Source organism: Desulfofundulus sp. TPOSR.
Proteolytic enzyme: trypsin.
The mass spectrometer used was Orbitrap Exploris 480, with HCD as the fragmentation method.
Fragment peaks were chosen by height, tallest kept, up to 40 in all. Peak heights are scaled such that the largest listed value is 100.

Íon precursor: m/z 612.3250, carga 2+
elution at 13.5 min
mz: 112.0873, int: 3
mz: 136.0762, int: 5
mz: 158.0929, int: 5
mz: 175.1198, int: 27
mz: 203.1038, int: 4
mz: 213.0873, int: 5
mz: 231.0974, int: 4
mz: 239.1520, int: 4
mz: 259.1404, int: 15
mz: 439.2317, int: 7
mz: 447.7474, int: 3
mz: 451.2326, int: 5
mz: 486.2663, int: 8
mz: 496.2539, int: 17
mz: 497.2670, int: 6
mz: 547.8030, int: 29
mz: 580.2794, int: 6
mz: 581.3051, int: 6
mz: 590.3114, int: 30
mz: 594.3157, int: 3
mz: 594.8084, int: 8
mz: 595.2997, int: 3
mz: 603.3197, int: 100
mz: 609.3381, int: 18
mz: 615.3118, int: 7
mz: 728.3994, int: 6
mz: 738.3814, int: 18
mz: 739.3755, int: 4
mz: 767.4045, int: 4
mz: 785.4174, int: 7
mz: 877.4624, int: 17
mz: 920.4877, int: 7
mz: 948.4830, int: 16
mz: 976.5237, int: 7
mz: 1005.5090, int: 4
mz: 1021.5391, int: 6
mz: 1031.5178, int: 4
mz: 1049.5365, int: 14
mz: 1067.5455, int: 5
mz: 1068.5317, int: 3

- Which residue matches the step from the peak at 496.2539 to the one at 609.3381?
  Here the gap is 113.0842, a match for leucine or isoleucine (L/I) with its residue mass of 113.0841.

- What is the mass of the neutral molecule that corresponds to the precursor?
  Take the m/z, subtract 1.00728, multiply what remains by 2, and you get 1222.635 Da.

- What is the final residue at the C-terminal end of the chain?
  R, that is, arginine.

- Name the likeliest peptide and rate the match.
  ETVREIGYTR (0.99)

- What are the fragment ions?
  imm(R-NH3) (112.0873), imm(Y) (136.0762), y1-NH3 (158.0929), y1 (175.1198), a2 (203.1038), b2-H2O (213.0873), b2 (231.0974), y2-NH3 (259.1404), y3 (439.2317), y7^2 (447.7474), b4 (486.2663), y4 (496.2539), y9^2 (547.8030), p-H2O^2 (603.3197), y5 (609.3381), b5 (615.3118), b6 (728.3994), y6 (738.3814), b7-H2O (767.4045), b7 (785.4174), y7-NH3 (877.4624), a8 (920.4877), b8 (948.4830), y8-NH3 (976.5237), a9 (1021.5391), b9-H2O (1031.5178), b9 (1049.5365)

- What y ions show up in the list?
  y1, y3, y4, y5, y6, y7 and y9.

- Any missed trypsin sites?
  1 (after R4).